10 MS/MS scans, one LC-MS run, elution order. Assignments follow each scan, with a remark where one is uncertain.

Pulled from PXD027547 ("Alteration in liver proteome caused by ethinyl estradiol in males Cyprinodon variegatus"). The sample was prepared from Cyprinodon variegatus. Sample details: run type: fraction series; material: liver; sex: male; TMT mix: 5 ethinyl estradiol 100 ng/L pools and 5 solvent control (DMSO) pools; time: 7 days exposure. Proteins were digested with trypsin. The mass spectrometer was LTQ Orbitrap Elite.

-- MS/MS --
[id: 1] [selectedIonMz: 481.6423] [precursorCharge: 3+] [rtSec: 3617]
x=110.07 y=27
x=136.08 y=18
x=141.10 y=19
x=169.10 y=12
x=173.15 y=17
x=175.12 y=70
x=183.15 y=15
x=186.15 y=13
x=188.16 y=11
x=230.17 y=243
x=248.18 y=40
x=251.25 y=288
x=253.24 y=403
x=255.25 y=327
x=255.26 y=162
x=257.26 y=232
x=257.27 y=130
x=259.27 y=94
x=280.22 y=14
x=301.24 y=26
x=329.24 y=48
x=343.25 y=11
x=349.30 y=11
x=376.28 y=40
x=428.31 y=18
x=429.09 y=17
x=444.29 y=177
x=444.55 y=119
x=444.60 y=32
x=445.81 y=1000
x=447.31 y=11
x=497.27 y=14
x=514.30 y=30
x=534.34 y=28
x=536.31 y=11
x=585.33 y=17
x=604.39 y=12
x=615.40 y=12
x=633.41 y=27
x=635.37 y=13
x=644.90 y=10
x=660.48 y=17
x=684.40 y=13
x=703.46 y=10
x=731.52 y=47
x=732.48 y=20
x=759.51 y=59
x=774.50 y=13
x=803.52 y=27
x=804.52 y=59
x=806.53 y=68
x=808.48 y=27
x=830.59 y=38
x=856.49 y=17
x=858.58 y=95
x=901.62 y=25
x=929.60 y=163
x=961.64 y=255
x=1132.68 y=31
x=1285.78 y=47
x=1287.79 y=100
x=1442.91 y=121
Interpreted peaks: 175.12 [y(1) +R], 514.30 [y(4) +PIE], 585.33 [y(5) +A], 684.40 [y(6) +V], 856.49 [y(8) +TA], 759.51 [b(3) +[TMT6plex]-K[TMT6plex]TA], 858.58 [b(4) +V], 497.27 [y(4)-17], 660.48 [a(2)], 731.52 [a(3)], 830.59 [a(4)], 1442.91 [prec], 230.17 [whole tag]
Peptide: [TMT6plex]-K[TMT6plex]TAVAPIER
Estimated probability: 0.85
Precursor mass error: +2.0 ppm
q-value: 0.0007
Order not shown by the fragments: T2-A3, P6-E8

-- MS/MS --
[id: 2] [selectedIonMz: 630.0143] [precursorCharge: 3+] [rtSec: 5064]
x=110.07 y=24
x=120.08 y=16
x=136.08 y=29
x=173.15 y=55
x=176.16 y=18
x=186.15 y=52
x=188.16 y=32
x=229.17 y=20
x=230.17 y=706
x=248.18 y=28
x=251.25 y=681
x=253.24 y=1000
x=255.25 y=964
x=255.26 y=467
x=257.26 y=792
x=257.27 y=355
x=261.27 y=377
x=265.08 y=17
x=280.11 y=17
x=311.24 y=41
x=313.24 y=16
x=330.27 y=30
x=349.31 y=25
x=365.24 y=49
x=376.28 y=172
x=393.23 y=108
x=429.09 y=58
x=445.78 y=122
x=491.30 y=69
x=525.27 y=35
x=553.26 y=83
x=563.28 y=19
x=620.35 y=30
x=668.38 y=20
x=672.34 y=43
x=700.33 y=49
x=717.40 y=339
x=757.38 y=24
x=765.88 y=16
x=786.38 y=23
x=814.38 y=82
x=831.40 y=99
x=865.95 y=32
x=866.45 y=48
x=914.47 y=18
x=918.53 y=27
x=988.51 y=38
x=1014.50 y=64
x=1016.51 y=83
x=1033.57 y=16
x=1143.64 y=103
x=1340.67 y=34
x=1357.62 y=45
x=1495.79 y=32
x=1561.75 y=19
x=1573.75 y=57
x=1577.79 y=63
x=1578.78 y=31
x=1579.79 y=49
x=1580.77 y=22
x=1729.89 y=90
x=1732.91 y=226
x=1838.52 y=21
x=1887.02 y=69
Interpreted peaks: 376.28 [y(1) +K[TMT6plex]], 491.30 [y(2) +D], 620.35 [y(3) +E], 717.40 [y(4) +P], 668.38 [y(7)^2 +FNK[TMT6plex]], 1495.79 [y(8) +C[Carbamidomethyl]], 393.23 [b(1) +[TMT6plex]-Y], 553.26 [b(2) +C[Carbamidomethyl]], 700.33 [b(3) +F], 814.38 [b(4) +N], 365.24 [a(1)], 525.27 [a(2)], 672.34 [a(3)], 786.38 [a(4)], 120.08 [imm. F], 136.08 [imm. Y], 230.17 [whole tag]
Peptide: [TMT6plex]-YC[Carbamidomethyl]FNK[TMT6plex]PEDK[TMT6plex]
Estimated probability: 0.90
Precursor mass error: +2.2 ppm
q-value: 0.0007
Protein match: Ubiquitin-ribosomal protein eS31 fusion protein (A0A3Q2CF72)
Order not shown by the fragments: none

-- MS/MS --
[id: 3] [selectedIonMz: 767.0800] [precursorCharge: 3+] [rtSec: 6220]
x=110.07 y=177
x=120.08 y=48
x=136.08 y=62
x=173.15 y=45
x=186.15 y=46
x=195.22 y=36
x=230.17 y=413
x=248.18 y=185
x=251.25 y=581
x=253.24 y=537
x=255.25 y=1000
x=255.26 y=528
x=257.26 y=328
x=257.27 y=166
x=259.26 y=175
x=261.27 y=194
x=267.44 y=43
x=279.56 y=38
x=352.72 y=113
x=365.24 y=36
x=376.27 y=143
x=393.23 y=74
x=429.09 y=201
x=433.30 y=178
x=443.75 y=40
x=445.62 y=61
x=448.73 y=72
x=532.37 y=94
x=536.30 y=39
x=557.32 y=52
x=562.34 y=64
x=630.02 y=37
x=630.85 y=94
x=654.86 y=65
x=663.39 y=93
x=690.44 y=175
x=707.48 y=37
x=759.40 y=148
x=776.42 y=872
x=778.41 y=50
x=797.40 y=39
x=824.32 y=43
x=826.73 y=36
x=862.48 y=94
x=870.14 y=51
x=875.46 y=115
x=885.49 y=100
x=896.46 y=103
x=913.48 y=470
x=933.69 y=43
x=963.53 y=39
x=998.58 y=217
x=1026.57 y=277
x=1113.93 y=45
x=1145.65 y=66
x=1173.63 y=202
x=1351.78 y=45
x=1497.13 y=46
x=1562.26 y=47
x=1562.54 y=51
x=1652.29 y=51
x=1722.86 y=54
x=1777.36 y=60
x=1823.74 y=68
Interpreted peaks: 376.27 [y(1) +K[TMT6plex]], 433.30 [y(2) +G], 532.37 [y(3) +V], 690.44 [y(5) +GT], 862.48 [y(7) +GN[Deamidated]], 963.53 [y(8) +T], 776.42 [b(4)], 913.48 [b(5) +H], 1026.57 [b(6) +I], 1173.63 [b(7) +F], 759.40 [b(4)-17], 896.46 [b(5)-17], 448.73 [b(5)-17^2], 885.49 [a(5)], 998.58 [a(6)], 110.07 [imm. H], 120.08 [imm. F], 136.08 [imm. Y], 230.17 [whole tag]
Peptide: [TMT6plex]-QRFDHIFYTGN[Deamidated]GTVGK[TMT6plex]
Estimated probability: 0.98
Precursor mass error: +0.8 ppm
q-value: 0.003
Order not shown by the fragments: Q1-D4, G10-N11, G12-T13

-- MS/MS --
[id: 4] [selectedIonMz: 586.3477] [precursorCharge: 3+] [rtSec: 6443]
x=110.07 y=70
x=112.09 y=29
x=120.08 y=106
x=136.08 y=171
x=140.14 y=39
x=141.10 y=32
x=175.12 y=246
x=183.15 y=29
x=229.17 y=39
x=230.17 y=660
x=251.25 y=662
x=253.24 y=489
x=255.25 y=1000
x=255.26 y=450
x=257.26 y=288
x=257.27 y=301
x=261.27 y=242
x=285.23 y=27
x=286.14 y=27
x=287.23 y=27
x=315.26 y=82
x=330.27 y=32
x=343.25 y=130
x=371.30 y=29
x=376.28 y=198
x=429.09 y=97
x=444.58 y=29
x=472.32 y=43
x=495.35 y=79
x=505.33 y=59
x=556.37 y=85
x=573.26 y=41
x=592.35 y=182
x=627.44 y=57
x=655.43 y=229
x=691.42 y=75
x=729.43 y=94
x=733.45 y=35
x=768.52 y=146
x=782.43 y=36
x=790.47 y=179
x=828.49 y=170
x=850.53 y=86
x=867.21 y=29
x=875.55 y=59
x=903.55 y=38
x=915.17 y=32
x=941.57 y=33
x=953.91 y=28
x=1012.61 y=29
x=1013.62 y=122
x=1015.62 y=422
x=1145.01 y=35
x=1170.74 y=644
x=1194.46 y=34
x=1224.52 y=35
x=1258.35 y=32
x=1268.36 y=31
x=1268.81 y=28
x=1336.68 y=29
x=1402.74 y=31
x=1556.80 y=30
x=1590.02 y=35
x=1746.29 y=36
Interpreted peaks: 376.28 [y(1) +K[TMT6plex]], 592.35 [y(3) +SE], 691.42 [y(4) +V], 505.33 [b(2) +K[TMT6plex]F], 733.45 [b(4) +LD], 790.47 [b(5) +G], 903.55 [b(6) +I], 330.27 [a(1)], 875.55 [a(6)], 120.08 [imm. F], 136.08 [imm. Y], 230.17 [whole tag]
Peptide: K[TMT6plex]FLDGIYVSEK[TMT6plex]
Estimated probability: 0.80
Other possibilities: [TMT6plex]-KFLDGIYVSEK[TMT6plex] (prob. 0.05)
Positional isomers that this scan does not fully resolve.
Protein match: Large ribosomal subunit protein uL6 (A0A3Q2CKD1)

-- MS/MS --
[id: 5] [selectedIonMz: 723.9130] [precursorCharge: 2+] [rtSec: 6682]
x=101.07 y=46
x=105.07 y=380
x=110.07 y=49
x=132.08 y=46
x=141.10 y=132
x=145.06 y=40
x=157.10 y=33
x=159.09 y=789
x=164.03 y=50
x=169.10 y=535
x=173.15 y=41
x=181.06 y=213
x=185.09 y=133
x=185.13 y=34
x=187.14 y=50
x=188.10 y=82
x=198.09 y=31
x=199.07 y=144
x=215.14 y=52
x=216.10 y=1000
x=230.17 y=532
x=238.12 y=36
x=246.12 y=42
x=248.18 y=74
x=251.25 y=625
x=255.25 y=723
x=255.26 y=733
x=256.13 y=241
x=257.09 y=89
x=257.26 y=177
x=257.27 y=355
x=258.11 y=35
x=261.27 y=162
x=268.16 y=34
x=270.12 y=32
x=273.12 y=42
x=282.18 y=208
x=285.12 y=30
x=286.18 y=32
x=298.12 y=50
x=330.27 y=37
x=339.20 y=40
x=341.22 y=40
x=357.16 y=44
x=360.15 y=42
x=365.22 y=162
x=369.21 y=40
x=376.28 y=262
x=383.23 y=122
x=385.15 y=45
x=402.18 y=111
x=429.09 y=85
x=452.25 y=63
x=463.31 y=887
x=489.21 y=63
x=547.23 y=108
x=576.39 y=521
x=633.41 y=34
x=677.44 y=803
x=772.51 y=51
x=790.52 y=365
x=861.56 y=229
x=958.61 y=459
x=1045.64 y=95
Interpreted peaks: 376.28 [y(1) +K[TMT6plex]], 463.31 [y(2) +S], 576.39 [y(3) +I], 677.44 [y(4) +T], 790.52 [y(5) +L], 861.56 [y(6) +A], 958.61 [y(7) +P], 1045.64 [y(8) +S], 216.10 [b(2) +SQ], 402.18 [b(3) +W], 489.21 [b(4) +S], 772.51 [y(5)-18], 198.09 [b(2)-18], 199.07 [b(2)-17], 385.15 [b(3)-17], 188.10 [a(2)], 141.10 [PA-28 internal], 157.10 [SP-28 internal], 169.10 [PA internal], 185.09 [SP internal], 185.13 [AL internal], 187.14 [LT-28 internal], 215.14 [LT internal], 238.12 [SPA-18 internal], 256.13 [SPA internal], 268.16 [ALT-18 internal], 282.18 [PAL internal], 286.18 [ALT internal], 369.21 [SPAL internal], 383.23 [PALT internal], 101.07 [imm. Q], 159.09 [imm. W], 230.17 [whole tag]
Peptide: SQWSPALTISK[TMT6plex]
Estimated probability: 0.99
Precursor mass error: +2.3 ppm
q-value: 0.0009
Order not shown by the fragments: S1-Q2

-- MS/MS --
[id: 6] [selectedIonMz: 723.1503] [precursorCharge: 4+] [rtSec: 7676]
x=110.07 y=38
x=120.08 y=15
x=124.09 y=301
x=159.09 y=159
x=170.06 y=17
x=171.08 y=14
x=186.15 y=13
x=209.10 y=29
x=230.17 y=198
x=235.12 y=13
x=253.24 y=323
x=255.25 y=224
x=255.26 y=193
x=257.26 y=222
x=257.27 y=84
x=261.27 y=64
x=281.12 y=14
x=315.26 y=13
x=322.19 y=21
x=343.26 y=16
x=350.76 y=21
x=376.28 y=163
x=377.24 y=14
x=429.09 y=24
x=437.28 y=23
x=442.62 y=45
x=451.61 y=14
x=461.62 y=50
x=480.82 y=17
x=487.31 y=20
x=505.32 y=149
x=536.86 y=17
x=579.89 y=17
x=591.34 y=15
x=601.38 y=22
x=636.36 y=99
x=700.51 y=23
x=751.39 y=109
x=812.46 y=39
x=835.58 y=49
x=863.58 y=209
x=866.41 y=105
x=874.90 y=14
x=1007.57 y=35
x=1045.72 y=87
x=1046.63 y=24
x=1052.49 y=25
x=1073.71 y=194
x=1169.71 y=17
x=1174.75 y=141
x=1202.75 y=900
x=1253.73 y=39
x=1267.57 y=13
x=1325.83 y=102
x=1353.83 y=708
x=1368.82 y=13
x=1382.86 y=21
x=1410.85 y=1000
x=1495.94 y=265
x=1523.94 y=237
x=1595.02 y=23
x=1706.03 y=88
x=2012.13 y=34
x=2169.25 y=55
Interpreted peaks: 376.28 [y(1) +K[TMT6plex]], 505.32 [y(2) +E], 636.36 [y(3) +M], 751.39 [y(4) +D], 866.41 [y(5) +D], 1052.49 [y(6) +W], 343.26 [b(1) +[TMT6plex]-L], 700.51 [b(2) +K[TMT6plex]], 350.76 [b(2)^2], 863.58 [b(3) +Y], 480.82 [b(4)^2 +P], 1073.71 [b(5) +I], 1202.75 [b(6) +E], 487.31 [y(2)-18], 1706.03 [b(11)-18], 315.26 [a(1)], 835.58 [a(3)], 1045.72 [a(5)], 1174.75 [a(6)], 110.07 [imm. H], 159.09 [imm. W], 230.17 [whole tag]
Peptide: [TMT6plex]-LK[TMT6plex]YPIEHGIITNWDDMEK[TMT6plex]
Estimated probability: 0.99
Precursor mass error: +0.2 ppm
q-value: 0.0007
Order not shown by the fragments: H7-N12

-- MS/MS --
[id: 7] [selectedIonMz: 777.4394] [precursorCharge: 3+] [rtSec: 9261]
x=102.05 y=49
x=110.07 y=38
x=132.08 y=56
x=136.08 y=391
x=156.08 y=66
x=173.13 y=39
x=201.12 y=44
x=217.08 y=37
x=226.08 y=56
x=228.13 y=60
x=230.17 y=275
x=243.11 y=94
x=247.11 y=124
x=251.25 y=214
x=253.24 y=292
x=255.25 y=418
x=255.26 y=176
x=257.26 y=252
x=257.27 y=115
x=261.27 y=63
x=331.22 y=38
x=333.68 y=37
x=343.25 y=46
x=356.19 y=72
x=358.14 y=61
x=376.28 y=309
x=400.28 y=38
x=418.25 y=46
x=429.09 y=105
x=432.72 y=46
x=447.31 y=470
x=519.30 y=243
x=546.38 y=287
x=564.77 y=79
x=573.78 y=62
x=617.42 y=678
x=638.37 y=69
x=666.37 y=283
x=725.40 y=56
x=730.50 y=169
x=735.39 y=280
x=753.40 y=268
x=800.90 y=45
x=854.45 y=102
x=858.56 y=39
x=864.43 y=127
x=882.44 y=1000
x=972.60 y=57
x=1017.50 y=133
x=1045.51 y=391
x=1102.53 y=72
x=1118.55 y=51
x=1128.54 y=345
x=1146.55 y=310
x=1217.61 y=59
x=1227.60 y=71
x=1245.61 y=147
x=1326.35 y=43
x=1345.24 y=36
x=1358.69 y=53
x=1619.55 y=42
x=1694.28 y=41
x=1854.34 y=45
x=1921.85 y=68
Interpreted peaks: 376.28 [y(1) +K[TMT6plex]], 447.31 [y(2) +A], 546.38 [y(3) +V], 617.42 [y(4) +A], 730.50 [y(5) +I], 858.56 [y(6) +Q], 972.60 [y(7) +N], 331.22 [b(1) +[TMT6plex]-T], 418.25 [b(2) +S], 519.30 [b(3) +T], 666.37 [b(4) +F], 753.40 [b(5) +S], 882.44 [b(6) +E], 1045.51 [b(7) +Y], 1146.55 [b(8) +T], 1245.61 [b(9) +V], 1358.69 [b(10) +L], 735.39 [b(5)-18], 864.43 [b(6)-18], 1128.54 [b(8)-18], 1227.60 [b(9)-18], 638.37 [a(4)], 725.40 [a(5)], 854.45 [a(6)], 1017.50 [a(7)], 1118.55 [a(8)], 173.13 [TV-28 internal], 201.12 [TV internal], 217.08 [SE internal], 228.13 [LN internal], 243.11 [NQ internal], 356.19 [LNQ internal], 102.05 [imm. E], 136.08 [imm. Y], 230.17 [whole tag]
Peptide: [TMT6plex]-TSTFSEYTVLNQIAVAK[TMT6plex]
Estimated probability: 0.99
Precursor mass error: +1.2 ppm
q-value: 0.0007
Order not shown by the fragments: none

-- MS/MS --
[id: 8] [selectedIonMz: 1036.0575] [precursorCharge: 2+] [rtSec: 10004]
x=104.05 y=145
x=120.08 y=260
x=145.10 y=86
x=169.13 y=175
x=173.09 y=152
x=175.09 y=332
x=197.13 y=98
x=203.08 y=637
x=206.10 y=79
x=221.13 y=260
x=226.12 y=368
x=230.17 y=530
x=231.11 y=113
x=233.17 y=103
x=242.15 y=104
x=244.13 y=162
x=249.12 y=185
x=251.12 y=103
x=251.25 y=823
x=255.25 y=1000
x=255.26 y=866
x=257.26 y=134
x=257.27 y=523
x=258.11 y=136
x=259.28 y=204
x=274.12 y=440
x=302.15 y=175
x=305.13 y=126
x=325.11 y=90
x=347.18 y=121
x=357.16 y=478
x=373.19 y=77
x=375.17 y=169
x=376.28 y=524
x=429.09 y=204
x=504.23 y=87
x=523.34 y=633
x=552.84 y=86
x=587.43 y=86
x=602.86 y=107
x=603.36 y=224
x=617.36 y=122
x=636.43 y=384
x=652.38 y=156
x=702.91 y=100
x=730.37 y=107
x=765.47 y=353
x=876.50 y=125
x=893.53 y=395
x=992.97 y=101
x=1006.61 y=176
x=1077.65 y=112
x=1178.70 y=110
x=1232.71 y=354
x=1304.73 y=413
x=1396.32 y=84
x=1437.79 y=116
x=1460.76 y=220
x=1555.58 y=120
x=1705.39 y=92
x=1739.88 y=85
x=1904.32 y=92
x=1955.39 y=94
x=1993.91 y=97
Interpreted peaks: 376.28 [y(1) +K[TMT6plex]], 523.34 [y(2) +F], 636.43 [y(3) +L], 765.47 [y(4) +E], 893.53 [y(5) +Q], 1006.61 [y(6) +I], 1077.65 [y(7) +A], 1178.70 [y(8) +T], 203.08 [b(2) +MA], 274.12 [b(3) +A], 375.17 [b(4) +T], 876.50 [y(5)-17], 357.16 [b(4)-18], 504.23 [b(5)-18], 175.09 [a(2)], 347.18 [a(4)], 226.12 [AAT-18 internal], 244.13 [AAT internal], 104.05 [imm. M], 120.08 [imm. F], 230.17 [whole tag]
Peptide: MAATFIGNSTAIQELFK[TMT6plex]
Estimated probability: 0.99
Precursor mass error: -0.9 ppm
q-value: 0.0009
Order not shown by the fragments: M1-A2, F5-S9

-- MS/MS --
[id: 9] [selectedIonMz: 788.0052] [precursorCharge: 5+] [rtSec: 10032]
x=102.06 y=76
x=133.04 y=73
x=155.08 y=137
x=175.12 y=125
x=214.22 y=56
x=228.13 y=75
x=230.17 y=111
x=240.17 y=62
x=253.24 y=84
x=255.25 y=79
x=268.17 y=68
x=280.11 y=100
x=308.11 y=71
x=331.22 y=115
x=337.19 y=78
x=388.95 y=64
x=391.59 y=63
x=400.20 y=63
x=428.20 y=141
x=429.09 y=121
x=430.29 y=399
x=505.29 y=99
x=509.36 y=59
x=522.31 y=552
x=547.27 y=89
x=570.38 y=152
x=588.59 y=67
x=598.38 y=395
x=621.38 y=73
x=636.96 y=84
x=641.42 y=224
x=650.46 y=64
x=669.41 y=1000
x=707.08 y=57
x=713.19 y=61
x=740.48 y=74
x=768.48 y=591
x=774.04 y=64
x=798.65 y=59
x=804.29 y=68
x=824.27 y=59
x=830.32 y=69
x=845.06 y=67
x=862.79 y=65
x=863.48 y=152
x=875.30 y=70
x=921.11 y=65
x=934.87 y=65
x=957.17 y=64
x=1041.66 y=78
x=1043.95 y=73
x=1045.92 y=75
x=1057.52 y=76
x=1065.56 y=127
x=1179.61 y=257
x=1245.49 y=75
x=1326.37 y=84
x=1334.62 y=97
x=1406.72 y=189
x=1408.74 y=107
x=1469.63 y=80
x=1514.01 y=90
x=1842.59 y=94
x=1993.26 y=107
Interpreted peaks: 175.12 [y(1) +R], 522.31 [y(4) +PLH], 621.38 [y(5) +V], 863.48 [y(7) +NQ], 1065.56 [y(9) +AM], 1179.61 [y(10) +N], 1406.72 [y(12) +NL], 331.22 [b(1) +[TMT6plex]-T], 430.29 [b(2) +V], 598.38 [b(4) +PA], 669.41 [b(5) +A], 768.48 [b(6) +V], 505.29 [y(4)-17], 570.38 [a(4)], 641.42 [a(5)], 740.48 [a(6)], 155.08 [PG internal], 228.13 [LN internal], 268.17 [VPA internal], 280.11 [C[Carbamidomethyl]F-28 internal], 308.11 [C[Carbamidomethyl]F internal], 428.20 [PGIC[Carbamidomethyl] internal], 102.06 [imm. E], 133.04 [imm. C(cam)], 230.17 [whole tag]
Peptide: [TMT6plex]-TVPAAVPGIC[Carbamidomethyl]FLSGGQSEEEASLNLNAMNQVPLHR
Estimated probability: 0.90
Precursor mass error: +0.6 ppm
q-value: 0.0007
Order not shown by the fragments: P3-A4, P7-L23, N24-L25, A27-M28, N29-Q30, P32-H34

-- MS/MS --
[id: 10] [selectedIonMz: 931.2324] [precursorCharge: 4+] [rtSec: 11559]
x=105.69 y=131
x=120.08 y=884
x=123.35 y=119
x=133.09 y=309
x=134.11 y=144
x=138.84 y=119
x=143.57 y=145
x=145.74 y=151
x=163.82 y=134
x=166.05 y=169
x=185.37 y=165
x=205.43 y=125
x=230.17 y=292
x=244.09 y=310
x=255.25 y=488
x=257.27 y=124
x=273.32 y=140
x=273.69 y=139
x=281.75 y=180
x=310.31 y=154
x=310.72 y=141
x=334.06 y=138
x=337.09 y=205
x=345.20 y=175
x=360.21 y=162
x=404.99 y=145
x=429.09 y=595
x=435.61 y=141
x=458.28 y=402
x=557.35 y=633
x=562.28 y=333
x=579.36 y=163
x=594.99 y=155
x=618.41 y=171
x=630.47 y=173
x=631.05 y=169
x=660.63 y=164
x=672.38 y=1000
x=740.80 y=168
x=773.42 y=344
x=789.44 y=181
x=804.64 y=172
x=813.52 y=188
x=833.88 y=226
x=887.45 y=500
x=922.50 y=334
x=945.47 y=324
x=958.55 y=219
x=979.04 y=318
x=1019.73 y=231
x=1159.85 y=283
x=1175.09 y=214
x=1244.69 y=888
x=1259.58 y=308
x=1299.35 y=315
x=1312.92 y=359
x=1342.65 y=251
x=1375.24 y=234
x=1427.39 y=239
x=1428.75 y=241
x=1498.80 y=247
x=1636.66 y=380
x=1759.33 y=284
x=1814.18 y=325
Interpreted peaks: 562.28 [y(4)], 887.45 [y(7) +PLD], 1244.69 [y(8) +K[TMT6plex]], 922.50 [y(14)^2], 979.04 [y(15)^2 +L], 345.20 [b(1) +[TMT6plex]-D], 458.28 [b(2) +I], 557.35 [b(3) +V], 672.38 [b(4) +D], 773.42 [b(5) +T], 244.09 [AGD internal], 120.08 [imm. F], 230.17 [whole tag]
Peptide: [TMT6plex]-DIVDTNGAGDAFVGGFLSGLVQDK[TMT6plex]PLDQC[Carbamidomethyl]VR
Estimated probability: 0.90
Precursor mass error: -4.9 ppm
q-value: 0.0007
Order not shown by the fragments: N6-F16, S18-D23, P25-D27, Q28-R31